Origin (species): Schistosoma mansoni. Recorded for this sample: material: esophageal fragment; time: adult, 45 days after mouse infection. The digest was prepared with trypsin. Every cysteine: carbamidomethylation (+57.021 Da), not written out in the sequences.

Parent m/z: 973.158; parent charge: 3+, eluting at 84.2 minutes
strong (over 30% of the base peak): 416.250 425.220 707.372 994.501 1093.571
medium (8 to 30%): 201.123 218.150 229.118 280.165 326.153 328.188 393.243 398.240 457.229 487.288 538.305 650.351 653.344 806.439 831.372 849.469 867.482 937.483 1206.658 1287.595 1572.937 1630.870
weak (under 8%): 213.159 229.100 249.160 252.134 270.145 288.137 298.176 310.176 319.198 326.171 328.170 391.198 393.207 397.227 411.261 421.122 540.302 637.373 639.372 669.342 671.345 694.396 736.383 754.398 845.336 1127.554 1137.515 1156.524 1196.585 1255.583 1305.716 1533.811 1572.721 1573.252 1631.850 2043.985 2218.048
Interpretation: EVVEPVTIMECPPMVIVGMVGYAPTAK
How sure: 99%
Mods: only the fixed ones; Molecular formula: C130H213N29O38S4; Calculated mass: 2916.4509 Da; Backbone bonds with an ion: 20 of 26; Observed mass: 2916.452 Da
Ions assigned:
416.250  y4
994.501  y10
707.372  y7
1093.571  y11
425.220  int(PPMV)
806.439  y8
1206.658  y12
487.288  y5
1287.595  b11
867.482  b8
229.118  b2
650.351  y6
538.305  int(PPMVI)
937.483  y9
1630.870  y16
849.469  b8-H2O
398.240  y4-H2O
457.229  b4
653.344  b6
326.153  int(PPM)
201.123  a2
280.165  int(PVT-H2O)
328.188  b3
218.150  y2
310.176  b3-H2O
1305.716  y13
252.134  int(APT-H2O)
637.373  int(PPMVIV)
319.198  y3
754.398  b7
326.171  int(VEP)
1533.811  y15
671.345  int(PVTIME)
270.145  int(APT)
328.170  int(PMV)
213.159  int(VI)
298.176  int(PVT)
421.122  int(MEC)
411.261  int(PVTI)
391.198  int(VGYA)
736.383  b7-H2O
229.100  int(PM)
288.137  int(VGM)